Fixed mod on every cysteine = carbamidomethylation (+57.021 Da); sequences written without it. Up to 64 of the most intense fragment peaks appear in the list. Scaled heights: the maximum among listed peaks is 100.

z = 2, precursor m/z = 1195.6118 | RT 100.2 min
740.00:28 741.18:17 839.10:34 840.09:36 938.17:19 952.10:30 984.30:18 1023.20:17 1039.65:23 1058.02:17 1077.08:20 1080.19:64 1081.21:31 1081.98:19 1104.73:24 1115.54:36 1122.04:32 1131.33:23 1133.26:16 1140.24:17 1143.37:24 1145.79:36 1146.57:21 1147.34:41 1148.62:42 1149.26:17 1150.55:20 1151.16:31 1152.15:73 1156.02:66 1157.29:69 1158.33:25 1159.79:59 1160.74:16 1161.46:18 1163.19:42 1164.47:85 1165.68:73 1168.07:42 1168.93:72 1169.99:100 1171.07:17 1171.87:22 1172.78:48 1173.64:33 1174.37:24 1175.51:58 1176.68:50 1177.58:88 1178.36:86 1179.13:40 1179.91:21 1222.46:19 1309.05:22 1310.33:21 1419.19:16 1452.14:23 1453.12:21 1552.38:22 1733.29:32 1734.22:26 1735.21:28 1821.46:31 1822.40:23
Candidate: DLLDISPALTEAAGAIVDDSFTR - 0.99
Mods: none
Molecular formula: C104H168N26O38
Theoretical neutral mass: 2389.2013 Da
Bonds covered: 8 of 22
Peak identities: y6 = 740.00, y6 M+1 = 741.18, y7 = 839.10, b9 = 938.17, y8 = 952.10, y9 = 1023.20, y10 = 1080.19, y10 M+1 = 1081.21, y11-H2O = 1133.26, y11 = 1151.16, y12 = 1222.46, b13 = 1310.33

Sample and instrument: The sample was digested using trypsin. For these spectra the fragmentation method was CID. MS2 resolution: low (0.5 m/z tolerance).